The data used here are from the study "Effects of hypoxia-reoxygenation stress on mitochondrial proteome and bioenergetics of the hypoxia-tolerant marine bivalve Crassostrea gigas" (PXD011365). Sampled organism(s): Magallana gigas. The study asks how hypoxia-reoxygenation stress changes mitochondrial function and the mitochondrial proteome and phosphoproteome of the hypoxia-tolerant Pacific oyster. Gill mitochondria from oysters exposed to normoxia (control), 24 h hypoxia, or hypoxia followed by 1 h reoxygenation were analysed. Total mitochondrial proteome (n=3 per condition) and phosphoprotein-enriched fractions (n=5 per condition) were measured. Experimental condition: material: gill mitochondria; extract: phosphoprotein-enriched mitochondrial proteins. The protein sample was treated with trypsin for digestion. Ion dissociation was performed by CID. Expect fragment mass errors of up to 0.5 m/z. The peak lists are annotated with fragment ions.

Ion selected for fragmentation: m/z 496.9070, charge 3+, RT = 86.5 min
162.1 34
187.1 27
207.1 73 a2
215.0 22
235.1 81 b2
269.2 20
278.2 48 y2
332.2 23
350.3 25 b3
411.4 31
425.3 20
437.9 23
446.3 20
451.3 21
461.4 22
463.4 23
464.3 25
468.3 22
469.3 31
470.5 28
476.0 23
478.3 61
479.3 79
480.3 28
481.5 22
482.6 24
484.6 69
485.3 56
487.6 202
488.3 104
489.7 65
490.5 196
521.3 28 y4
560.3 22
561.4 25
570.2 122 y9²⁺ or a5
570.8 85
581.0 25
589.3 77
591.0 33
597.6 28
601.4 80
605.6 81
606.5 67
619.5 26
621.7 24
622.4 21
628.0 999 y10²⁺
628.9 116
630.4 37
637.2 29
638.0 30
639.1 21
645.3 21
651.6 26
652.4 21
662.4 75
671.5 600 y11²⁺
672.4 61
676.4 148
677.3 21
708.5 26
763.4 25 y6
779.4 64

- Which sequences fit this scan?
  FSDFTKLENEMK [near certain]

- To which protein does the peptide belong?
  Dolichyl-phosphate beta-glucosyltransferase (A0A8W8LEJ1), residues 188 to 199; number of other genes with the same peptide: 3.

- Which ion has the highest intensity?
  Assignment for m/z 628.0: y10²⁺, i.e. the last 10 residues (DFTKLENEMK), charge 2+.

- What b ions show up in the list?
  b2 and b3.